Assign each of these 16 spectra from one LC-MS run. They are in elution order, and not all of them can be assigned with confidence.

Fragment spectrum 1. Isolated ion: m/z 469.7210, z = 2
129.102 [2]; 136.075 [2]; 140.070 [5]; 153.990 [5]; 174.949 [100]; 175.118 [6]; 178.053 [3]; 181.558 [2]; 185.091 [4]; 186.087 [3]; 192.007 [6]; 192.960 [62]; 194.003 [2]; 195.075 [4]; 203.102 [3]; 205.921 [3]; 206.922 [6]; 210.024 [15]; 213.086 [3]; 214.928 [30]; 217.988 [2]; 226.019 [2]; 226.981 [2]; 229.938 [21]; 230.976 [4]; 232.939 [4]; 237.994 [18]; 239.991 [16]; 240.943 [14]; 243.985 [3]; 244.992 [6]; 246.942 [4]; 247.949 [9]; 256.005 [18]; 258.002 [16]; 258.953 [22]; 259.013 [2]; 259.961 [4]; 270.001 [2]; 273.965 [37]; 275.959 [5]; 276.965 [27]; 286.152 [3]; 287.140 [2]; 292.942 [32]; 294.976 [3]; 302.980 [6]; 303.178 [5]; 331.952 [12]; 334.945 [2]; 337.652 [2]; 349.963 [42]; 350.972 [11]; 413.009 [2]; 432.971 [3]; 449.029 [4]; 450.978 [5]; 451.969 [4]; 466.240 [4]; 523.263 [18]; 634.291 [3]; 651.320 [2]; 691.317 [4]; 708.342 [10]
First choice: ETGQGYQR [probable]
Mods: none
Calculated monoisotopic mass: 937.4254 Da
Backbone bonds with an ion: 6 of 7
Termini: one end was not made by the enzyme
Stretches of unproven order: E1-T2
Ions assigned: y1 (175.12); y2 (303.18); y3 (466.24); y4 (523.26); y5 (651.32); y6 (708.34); y2-17 (286.15); y5-17 (634.29); y6-17 (691.32); b2-18 (213.09); a2 (203.10); imm Y (136.08)

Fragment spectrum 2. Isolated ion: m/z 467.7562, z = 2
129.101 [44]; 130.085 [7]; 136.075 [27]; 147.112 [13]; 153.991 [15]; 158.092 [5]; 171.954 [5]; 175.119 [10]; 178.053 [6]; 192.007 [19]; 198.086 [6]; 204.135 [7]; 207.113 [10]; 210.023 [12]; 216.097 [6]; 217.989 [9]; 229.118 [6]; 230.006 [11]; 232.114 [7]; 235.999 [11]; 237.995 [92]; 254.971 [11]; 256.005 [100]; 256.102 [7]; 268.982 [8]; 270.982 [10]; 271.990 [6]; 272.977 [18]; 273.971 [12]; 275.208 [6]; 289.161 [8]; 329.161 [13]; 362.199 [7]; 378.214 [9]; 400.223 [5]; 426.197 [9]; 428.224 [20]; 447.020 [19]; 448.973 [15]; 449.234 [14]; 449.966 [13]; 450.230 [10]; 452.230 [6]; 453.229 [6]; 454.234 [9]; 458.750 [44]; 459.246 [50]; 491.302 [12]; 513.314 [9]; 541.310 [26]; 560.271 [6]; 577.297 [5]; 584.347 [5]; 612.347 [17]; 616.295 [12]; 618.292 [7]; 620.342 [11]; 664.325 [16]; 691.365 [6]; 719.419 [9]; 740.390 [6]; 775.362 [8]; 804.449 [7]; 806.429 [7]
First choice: QSVELCKK [probable]
Mods: none
Calculated monoisotopic mass: 933.4954 Da
Backbone bonds with an ion: 7 of 7
Stretches of unproven order: none
Ions assigned: y1 (147.11); y2 (275.21); y3 (378.21); y4 (491.30); y5 (620.34); y6 (719.42); y7 (806.43); b2 (216.10); y1-18 (129.10); y1-17 (130.09); b2-18 (198.09); b4-18 (426.20); precursor-18^2 (458.75); precursor-17^2 (459.25)

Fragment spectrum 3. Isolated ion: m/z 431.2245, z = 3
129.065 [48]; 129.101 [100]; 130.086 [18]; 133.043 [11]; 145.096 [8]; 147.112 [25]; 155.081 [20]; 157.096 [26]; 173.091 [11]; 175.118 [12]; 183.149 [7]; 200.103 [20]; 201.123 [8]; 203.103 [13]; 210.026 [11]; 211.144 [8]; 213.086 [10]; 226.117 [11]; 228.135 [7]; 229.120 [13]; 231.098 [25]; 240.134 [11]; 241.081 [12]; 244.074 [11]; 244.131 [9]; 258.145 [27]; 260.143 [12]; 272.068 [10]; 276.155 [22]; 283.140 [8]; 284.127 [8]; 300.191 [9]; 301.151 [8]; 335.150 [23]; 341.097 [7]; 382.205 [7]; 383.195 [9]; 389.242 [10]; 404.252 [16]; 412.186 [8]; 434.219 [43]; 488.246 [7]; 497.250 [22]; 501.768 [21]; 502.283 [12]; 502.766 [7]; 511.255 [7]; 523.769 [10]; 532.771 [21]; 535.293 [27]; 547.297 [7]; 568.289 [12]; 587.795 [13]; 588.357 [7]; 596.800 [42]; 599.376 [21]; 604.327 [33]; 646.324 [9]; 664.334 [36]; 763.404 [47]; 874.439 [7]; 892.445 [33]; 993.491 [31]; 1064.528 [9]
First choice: QVATDALVAM(+15.99)EK [uncertain]
Ions assigned: y1 (147.11); y2 (276.16); y8 (892.45); y9 (993.49); y9^2 (497.25); y10 (1064.53); y10^2 (532.77); b2 (228.14); y1-18 (129.10); y1-17 (130.09); y2-18 (258.15); y8-18 (874.44); y9-18^2 (488.25); b4-18 (382.21); b4-17 (383.20)

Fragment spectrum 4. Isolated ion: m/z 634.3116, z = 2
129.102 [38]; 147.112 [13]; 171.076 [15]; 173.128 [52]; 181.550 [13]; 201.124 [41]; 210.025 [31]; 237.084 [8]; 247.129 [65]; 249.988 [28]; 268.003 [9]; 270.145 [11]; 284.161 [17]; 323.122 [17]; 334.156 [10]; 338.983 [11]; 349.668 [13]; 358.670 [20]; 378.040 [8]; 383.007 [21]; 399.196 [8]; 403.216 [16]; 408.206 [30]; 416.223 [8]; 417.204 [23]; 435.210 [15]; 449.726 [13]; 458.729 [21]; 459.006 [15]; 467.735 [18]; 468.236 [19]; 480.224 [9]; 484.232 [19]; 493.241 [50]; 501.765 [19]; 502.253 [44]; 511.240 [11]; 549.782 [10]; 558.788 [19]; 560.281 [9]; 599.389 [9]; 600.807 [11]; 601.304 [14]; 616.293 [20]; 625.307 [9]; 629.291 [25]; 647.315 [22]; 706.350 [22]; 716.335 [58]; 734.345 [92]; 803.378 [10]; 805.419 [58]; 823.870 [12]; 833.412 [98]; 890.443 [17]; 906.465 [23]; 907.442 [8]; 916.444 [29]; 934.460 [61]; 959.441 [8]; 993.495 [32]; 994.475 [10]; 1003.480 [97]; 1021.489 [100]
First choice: SRTASGSSVTSLD [secure]
Mods: none
Calculated monoisotopic mass: 1266.6052 Da
Backbone bonds with an ion: 7 of 12
Termini: one end was not made by the enzyme
Stretches of unproven order: S1-A4, S5-G6, L12-D13
Ions assigned: y2 (247.13); y3 (334.16); y4 (435.21); b4 (416.22); b6 (560.28); b7 (647.32); b8 (734.35); b9 (833.41); b9^2 (417.20); b10 (934.46); b10^2 (467.74); b11 (1021.49); b11^2 (511.24); b4-17 (399.20); b7-18 (629.29); b8-18 (716.34); b8-18^2 (358.67); b9-18^2 (408.21); b10-18 (916.44); b10-18^2 (458.73); b11-18 (1003.48); b11-18^2 (502.25); b12-18^2 (558.79); a8 (706.35); a9 (805.42); a10 (906.47); a11 (993.50); precursor-18^2 (625.31); VT-28 internal (173.13); VT internal (201.12); b10^2 M+1 (468.24)

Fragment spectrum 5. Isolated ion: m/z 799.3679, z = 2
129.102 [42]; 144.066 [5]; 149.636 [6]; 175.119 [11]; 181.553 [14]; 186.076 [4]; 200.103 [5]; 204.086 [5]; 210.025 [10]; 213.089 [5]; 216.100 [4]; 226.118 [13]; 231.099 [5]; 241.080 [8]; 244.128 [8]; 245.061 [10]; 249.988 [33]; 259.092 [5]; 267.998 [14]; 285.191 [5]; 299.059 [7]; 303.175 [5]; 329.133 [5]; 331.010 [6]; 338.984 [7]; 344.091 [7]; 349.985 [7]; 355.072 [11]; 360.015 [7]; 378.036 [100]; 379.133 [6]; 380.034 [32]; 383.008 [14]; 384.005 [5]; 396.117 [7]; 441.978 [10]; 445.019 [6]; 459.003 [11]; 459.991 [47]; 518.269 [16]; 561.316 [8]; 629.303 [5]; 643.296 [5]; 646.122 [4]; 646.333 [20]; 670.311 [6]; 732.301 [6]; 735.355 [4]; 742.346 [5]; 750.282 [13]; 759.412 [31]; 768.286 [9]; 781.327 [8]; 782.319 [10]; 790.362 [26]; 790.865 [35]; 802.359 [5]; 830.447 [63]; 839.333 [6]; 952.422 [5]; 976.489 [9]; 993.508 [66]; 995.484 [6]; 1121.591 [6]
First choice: EECDKYALQSQQR [secure]
Mods: none
Calculated monoisotopic mass: 1596.7202 Da
Backbone bonds with an ion: 9 of 12
Stretches of unproven order: C3-D4, S10-Q11
Ions assigned: y1 (175.12); y2 (303.18); y4 (518.27); y5 (646.33); y6 (759.41); y7 (830.45); y8 (993.51); y9 (1121.59); y9^2 (561.32); b2 (259.09); b6 (768.29); b7 (839.33); b8 (952.42); y5-17 (629.30); y8-17 (976.49); b2-18 (241.08); b3-18 (344.09); b6-18 (750.28); a2 (231.10); precursor-18^2 (790.36); precursor-17^2 (790.87); QS internal (216.10); DK internal (244.13)

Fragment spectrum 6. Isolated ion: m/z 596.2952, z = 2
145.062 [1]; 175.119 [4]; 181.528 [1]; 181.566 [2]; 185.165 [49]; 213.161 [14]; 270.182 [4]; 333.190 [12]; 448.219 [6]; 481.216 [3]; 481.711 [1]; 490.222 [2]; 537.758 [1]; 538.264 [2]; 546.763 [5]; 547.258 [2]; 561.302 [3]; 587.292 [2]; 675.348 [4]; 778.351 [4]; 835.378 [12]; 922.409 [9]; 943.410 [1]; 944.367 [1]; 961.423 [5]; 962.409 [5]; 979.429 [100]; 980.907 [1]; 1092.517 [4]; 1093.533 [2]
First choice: VIGSGCNLDSAR [secure]
Mods: none
Calculated monoisotopic mass: 1190.5714 Da
Backbone bonds with an ion: 10 of 11
Stretches of unproven order: S10-A11
Ions assigned: y1 (175.12); y3 (333.19); y4 (448.22); y5 (561.30); y6 (675.35); y7 (778.35); y8 (835.38); y9 (922.41); y10 (979.43); y10^2 (490.22); y11 (1092.52); y11^2 (546.76); b2 (213.16); b3 (270.18); y10-18 (961.42); y10-17 (962.41); y10-18^2 (481.22); y10-17^2 (481.71); y11-18^2 (537.76); a2 (185.17); precursor-18^2 (587.29); GS internal (145.06); y11-18^2 M+1 (538.26)

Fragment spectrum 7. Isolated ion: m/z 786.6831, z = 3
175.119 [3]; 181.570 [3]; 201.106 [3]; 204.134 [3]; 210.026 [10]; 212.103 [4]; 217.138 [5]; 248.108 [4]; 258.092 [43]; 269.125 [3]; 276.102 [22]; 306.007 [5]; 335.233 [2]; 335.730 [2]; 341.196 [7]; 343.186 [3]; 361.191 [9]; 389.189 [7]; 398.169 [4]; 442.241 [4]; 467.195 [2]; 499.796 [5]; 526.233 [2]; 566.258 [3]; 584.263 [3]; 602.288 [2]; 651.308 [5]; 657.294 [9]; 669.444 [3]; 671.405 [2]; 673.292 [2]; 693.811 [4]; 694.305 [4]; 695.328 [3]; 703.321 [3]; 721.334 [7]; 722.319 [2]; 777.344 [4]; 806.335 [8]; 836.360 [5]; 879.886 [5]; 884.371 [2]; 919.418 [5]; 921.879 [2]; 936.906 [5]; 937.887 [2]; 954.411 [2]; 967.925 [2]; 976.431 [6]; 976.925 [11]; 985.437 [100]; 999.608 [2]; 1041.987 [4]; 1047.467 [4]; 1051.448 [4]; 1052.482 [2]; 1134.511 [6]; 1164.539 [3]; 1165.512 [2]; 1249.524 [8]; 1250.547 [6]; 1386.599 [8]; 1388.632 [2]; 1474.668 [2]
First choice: SMIPNGESVHDSGAIC(+57.02)TC(+57.02)THGK [probable]
Mods: carbamidomethylation on C16 and carbamidomethylation on C18
Calculated monoisotopic mass: 2357.0199 Da
Backbone bonds with an ion: 10 of 21
Termini: one end was not made by the enzyme
Stretches of unproven order: S1-G6, E7-V9, S12-G13, I15-C16, T17-C18, G21-K22
Ions assigned: y2 (204.13); y3 (341.20); y4 (442.24); y6 (703.32); y8 (976.43); y9 (1047.47); y13^2 (722.32); y16^2 (879.89); b10 (1052.48); b11^2 (584.26); b5-17 (526.23)

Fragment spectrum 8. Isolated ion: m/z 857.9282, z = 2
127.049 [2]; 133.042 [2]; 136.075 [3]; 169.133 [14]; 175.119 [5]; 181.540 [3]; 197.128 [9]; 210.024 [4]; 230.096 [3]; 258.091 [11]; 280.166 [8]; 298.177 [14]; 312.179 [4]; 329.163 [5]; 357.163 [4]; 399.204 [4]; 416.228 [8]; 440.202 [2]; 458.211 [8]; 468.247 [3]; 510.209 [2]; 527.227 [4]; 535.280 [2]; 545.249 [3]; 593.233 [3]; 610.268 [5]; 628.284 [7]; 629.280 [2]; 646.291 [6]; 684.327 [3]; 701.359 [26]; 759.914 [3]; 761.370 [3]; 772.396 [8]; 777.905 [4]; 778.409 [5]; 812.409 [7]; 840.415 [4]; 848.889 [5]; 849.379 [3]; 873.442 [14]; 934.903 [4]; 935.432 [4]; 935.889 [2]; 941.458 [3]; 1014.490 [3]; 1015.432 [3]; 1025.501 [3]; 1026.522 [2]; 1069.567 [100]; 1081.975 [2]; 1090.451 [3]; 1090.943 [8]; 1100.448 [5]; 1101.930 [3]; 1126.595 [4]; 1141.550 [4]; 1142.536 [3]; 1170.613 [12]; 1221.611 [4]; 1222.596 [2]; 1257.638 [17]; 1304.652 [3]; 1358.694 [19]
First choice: C(+57.02)PVTSTPVTAPSTPSGR [secure]
Mods: carbamidomethylation on C1
Calculated monoisotopic mass: 1713.8356 Da
Backbone bonds with an ion: 11 of 16
Termini: one end was not made by the enzyme
Stretches of unproven order: P7-V8, P11-T13, P14-G16
Ions assigned: y1 (175.12); y4 (416.23); y7 (701.36); y8 (772.40); y9 (873.44); y11 (1069.57); y11^2 (535.28); y12 (1170.61); y13 (1257.64); y14 (1358.69); y16^2 (777.91); b2 (258.09); b3 (357.16); b4 (458.21); b5 (545.25); b6 (646.29); b10 (1014.49); y4-17 (399.20); y7-17 (684.33); b4-18 (440.20); b5-18 (527.23); b6-18 (628.28); a1 (133.04); a2 (230.10); a3 (329.16); PV-28 internal (169.13); PV internal (197.13); PVT-18 internal (280.17); PVT internal (298.18); y16^2 M+1 (778.41)

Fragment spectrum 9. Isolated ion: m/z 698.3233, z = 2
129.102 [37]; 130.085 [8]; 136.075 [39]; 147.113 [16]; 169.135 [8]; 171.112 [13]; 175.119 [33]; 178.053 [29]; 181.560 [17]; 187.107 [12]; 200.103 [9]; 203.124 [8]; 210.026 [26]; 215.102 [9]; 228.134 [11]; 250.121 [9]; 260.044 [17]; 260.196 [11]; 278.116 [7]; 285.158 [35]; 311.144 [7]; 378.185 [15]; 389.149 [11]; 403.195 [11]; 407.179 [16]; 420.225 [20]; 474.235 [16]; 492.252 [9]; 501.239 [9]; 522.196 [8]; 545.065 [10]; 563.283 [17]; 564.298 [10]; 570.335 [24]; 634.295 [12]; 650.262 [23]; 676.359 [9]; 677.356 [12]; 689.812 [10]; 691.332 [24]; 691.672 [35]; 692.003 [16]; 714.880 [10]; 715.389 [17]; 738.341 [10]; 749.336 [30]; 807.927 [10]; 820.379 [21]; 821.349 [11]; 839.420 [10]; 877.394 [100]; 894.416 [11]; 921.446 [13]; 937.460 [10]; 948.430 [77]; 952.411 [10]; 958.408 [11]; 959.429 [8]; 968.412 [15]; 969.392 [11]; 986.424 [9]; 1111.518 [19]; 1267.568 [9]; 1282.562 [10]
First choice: LGNYAGAVQDCER [secure]
Mods: none
Calculated monoisotopic mass: 1394.6249 Da
Backbone bonds with an ion: 11 of 12
Stretches of unproven order: C11-E12
Ions assigned: y1 (175.12); y3 (407.18); y4 (522.20); y5 (650.26); y6 (749.34); y7 (820.38); y8 (877.39); y9 (948.43); y12 (1282.56); b2 (171.11); b3 (285.16); b5-18 (501.24); precursor-17^2 (689.81); AGA internal (200.10); imm Y (136.08)

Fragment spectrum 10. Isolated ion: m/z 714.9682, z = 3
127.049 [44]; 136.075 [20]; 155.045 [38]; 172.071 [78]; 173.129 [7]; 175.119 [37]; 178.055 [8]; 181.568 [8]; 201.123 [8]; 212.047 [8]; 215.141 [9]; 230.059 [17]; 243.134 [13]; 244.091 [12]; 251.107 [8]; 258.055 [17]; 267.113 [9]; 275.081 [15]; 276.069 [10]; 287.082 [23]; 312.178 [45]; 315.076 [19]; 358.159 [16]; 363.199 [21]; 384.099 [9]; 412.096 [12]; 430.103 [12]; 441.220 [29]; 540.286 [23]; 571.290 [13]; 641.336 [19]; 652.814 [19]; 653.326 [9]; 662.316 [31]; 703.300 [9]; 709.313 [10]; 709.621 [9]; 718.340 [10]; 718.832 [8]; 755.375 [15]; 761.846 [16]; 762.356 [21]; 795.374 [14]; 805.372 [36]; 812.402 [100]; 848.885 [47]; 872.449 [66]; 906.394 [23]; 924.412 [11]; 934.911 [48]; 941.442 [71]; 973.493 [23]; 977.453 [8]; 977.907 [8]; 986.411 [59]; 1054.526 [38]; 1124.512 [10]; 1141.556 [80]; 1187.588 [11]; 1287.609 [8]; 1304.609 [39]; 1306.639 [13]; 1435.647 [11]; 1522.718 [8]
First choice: GNCGDSSSMYSLEGNTVEHR [secure]
Mods: none
Calculated monoisotopic mass: 2141.8742 Da
Backbone bonds with an ion: 18 of 19
Stretches of unproven order: G1-N2
Ions assigned: y1 (175.12); y2 (312.18); y3 (441.22); y4 (540.29); y5 (641.34); y6 (755.38); y7 (812.40); y8 (941.44); y9 (1054.53); y10 (1141.56); y10^2 (571.29); y11 (1304.61); y11^2 (652.81); y12 (1435.65); y12^2 (718.34); y13 (1522.72); y13^2 (761.85); y14^2 (805.37); y15^2 (848.89); y16^2 (906.39); y17^2 (934.91); y18^2 (986.41); b2 (172.07); b3 (275.08); y7-17 (795.37); y8-17 (924.41); y10-17 (1124.51); y11-17 (1287.61); y18-17^2 (977.91); b2-17 (155.05); b3-17 (258.06); b4-17 (315.08); b5-17 (430.10); SL-28 internal (173.13); SL internal (201.12); LE-28 internal (215.14); LE internal (243.13); imm Y (136.08)

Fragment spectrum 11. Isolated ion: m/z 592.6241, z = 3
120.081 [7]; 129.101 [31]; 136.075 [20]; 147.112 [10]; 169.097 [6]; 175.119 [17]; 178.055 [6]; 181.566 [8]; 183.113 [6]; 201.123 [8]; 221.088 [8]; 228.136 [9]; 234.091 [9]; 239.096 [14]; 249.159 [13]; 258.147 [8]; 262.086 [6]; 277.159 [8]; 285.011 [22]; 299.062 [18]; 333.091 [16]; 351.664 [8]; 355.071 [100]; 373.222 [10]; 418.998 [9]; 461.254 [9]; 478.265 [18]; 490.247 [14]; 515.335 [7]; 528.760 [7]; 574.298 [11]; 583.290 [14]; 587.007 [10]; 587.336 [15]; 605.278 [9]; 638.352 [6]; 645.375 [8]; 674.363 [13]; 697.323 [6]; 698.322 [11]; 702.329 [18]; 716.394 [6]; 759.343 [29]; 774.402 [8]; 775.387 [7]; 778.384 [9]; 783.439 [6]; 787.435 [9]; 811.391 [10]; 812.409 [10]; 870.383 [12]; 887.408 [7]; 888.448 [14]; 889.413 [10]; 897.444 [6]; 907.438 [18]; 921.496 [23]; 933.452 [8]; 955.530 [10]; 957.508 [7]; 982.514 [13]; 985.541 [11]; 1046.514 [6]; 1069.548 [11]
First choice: LFREQVDQGPDWER with an M+1 precursor [secure]
Mods: none
Calculated monoisotopic mass: 1773.8434 Da
Backbone bonds with an ion: 7 of 13
Stretches of unproven order: L1-Q5, V6-D7, W12-E13
Ions assigned: y1 (175.12); y3 (490.25); y4 (605.28); y5 (702.33); y5^2 (351.66); y6 (759.34); y7 (887.41); b5 (674.36); b7 (888.45); y7-17 (870.38); b9-17^2 (528.76); imm F (120.08)

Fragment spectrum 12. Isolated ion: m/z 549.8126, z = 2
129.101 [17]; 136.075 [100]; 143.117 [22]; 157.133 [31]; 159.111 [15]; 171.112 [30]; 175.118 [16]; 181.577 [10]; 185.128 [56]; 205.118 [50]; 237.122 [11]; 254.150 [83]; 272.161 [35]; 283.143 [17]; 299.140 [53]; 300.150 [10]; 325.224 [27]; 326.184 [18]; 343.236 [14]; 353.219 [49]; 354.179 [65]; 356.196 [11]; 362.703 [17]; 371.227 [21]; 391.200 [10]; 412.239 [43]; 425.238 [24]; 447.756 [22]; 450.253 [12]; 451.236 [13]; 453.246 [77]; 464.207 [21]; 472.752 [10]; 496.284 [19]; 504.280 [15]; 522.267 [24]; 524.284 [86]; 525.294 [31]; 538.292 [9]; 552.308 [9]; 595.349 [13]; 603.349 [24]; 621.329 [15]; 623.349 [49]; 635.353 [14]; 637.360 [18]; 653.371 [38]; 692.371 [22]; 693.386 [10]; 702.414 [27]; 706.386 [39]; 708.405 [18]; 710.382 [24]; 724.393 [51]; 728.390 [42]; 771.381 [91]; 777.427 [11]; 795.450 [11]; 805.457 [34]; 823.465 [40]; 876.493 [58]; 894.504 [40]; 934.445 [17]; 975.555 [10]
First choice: LASVPAGGAVAVS [secure]
Mods: none
Calculated monoisotopic mass: 1097.6081 Da
Backbone bonds with an ion: 6 of 12
Termini: one end was not made by the enzyme
Stretches of unproven order: L1-A2, P5-A9, V12-S13
Ions assigned: y2 (205.12); y9 (728.39); b2 (185.13); b3 (272.16); b4 (371.23); b9 (724.39); b10 (823.47); b11 (894.50); y9-18 (710.38); b3-18 (254.15); b4-18 (353.22); b8-18 (635.35); b9-18 (706.39); b10-18 (805.46); b11-18 (876.49); b12-18 (975.56); a2 (157.13); a4 (343.24); PAGGA internal (354.18); PAGGAV internal (453.25)

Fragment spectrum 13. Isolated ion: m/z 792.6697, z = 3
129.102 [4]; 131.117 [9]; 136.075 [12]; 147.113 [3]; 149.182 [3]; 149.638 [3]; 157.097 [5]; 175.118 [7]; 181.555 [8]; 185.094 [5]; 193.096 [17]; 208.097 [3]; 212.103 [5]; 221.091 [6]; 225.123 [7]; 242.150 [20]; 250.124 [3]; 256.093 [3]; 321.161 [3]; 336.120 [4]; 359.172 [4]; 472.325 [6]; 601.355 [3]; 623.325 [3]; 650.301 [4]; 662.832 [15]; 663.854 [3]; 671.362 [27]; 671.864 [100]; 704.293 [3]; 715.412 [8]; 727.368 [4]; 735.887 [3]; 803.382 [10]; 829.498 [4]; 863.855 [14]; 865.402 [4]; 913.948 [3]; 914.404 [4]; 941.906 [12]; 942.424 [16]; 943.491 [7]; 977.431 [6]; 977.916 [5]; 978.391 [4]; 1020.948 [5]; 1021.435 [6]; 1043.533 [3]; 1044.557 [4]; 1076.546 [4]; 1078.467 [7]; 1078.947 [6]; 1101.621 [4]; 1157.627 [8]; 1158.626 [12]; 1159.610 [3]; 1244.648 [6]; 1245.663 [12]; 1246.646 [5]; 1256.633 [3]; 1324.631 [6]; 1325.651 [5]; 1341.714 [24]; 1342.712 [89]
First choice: GYDSAGVGFDGGNDKDWEANACK [probable]
Mods: none
Calculated monoisotopic mass: 2374.9761 Da
Backbone bonds with an ion: 9 of 22
Stretches of unproven order: G1-Y2, G6-V7, G8-D10, G11-N20
Ions assigned: y1 (147.11); y2 (250.12); y3 (321.16); y13^2 (704.29); y16^2 (863.86); y18^2 (941.91); y19^2 (977.43); y20^2 (1020.95); y21^2 (1078.47); b2 (221.09); b3 (336.12); y1-18 (129.10); a2 (193.10); imm Y (136.08)

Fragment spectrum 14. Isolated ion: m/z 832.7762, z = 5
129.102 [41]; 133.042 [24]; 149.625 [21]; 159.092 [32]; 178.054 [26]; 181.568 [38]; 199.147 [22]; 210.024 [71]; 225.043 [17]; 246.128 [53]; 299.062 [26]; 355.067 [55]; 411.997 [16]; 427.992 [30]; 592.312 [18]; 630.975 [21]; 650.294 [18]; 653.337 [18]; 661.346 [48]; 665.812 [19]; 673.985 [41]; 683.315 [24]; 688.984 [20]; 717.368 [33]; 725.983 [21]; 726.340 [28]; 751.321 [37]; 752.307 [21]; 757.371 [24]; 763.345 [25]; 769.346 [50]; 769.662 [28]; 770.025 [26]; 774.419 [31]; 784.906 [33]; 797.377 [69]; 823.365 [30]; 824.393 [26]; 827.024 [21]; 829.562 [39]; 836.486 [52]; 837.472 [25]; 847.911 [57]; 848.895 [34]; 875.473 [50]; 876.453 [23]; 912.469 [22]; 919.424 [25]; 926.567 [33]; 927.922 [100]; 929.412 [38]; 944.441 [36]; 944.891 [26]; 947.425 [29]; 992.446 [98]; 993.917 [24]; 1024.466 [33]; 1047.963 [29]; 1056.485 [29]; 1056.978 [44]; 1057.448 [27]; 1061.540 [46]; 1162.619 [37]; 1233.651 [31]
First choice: C(+57.02)LGPHGEPVKVGHTVGM(+15.99)DC(+57.02)QEC(+57.02)TC(+57.02)EAATWTLTC(+57.02)RPK with an M+1 precursor [probable]
Mods: carbamidomethylation on C1, oxidation on M17, carbamidomethylation on C19, carbamidomethylation on C22, carbamidomethylation on C24 and carbamidomethylation on C33
Calculated monoisotopic mass: 4157.8308 Da
Backbone bonds with an ion: 16 of 35
Stretches of unproven order: C1-E7, P8-V9, K10-V15, G16-D18, E25-A26, T32-K36
Ions assigned: y5 (661.35); y6 (774.42); y7 (875.47); y8 (1061.54); y9 (1162.62); y10 (1233.65); y12^2 (717.37); y13^2 (797.38); y14^2 (847.91); y15^2 (927.92); y16^2 (992.45); y17^2 (1056.49); b7 (751.32); b9 (947.43); b15^2 (784.91); b18^2 (944.44); b19^2 (1024.47); b19^3 (683.32); b20^3 (725.98); y1-18 (129.10); y17-17^2 (1047.96); b9-18 (929.41); a1 (133.04); a2 (246.13); imm W (159.09); y17^2 M+1 (1056.98)

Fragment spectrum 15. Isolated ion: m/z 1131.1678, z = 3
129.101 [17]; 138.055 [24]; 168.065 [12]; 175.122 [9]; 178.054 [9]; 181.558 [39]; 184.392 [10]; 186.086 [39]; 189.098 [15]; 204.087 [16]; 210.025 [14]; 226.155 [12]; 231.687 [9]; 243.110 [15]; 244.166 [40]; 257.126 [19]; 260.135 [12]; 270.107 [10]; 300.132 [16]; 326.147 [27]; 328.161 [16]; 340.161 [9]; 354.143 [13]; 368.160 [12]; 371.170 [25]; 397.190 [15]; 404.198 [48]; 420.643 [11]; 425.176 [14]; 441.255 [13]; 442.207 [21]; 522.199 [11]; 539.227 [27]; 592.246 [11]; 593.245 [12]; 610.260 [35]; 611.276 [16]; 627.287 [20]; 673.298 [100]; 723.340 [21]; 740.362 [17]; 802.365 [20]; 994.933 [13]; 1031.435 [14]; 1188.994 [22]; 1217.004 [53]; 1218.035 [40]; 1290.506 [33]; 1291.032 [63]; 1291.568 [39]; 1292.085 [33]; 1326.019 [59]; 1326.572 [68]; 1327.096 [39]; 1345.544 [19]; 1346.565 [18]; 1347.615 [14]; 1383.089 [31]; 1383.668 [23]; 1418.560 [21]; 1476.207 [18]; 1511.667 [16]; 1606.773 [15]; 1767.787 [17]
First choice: GGGQAANALAFGN(+0.98)SWQEETRPGC(+57.02)GATEPGDC(+57.02)PK [favoured]
Ions assigned: y2 (244.17); y3 (404.20); y6 (673.30); y10 (1031.44); y13 (1345.54); y18^2 (994.93); y21^2 (1188.99); y23^2 (1291.03); y24^2 (1326.57); y25^2 (1383.09); b4 (300.13); b5 (371.17); b6 (442.21); b8 (627.29); b9 (740.36); y1-18 (129.10); y2-18 (226.16); b5-17 (354.14); b6-17 (425.18); b7-17 (539.23); b8-17 (610.26); b9-17 (723.34); GQ internal (186.09); GGQ internal (243.11); GQA internal (257.13); PGD internal (270.11); GQAA internal (328.16)

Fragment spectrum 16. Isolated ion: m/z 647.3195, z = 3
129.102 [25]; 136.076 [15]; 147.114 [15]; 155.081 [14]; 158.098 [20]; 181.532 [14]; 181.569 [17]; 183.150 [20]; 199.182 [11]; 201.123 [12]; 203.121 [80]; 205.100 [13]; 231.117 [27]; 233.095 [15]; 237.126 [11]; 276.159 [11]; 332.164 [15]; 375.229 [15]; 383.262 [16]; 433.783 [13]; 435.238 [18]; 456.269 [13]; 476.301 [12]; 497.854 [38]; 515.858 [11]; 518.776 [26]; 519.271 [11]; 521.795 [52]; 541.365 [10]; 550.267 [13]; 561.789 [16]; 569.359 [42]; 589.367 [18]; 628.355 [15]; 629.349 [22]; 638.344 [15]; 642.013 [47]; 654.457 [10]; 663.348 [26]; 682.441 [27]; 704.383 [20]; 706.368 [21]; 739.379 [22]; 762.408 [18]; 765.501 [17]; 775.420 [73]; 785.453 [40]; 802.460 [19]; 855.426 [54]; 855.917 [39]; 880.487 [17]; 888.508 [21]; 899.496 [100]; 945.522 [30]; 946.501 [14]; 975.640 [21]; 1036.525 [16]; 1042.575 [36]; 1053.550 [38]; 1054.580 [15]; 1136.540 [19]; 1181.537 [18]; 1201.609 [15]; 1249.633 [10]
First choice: MVTMVEIDQMVIDGCKK [secure]
Mods: none
Calculated monoisotopic mass: 1938.9287 Da
Backbone bonds with an ion: 10 of 16
Stretches of unproven order: M1-V2, V5-E6, D8-M10, G14-K16
Ions assigned: y1 (147.11); y4 (435.24); y5 (550.27); y6 (663.35); y7 (762.41); y10 (1136.54); y11 (1249.63); y13^2 (739.38); y15^2 (855.43); b2 (231.12); b3 (332.16); y1-18 (129.10); a2 (203.12)

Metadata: The material is from Homo sapiens. Cleaved with trypsin. Peptides were fragmented with HCD and the spectra were recorded on Orbitrap Eclipse.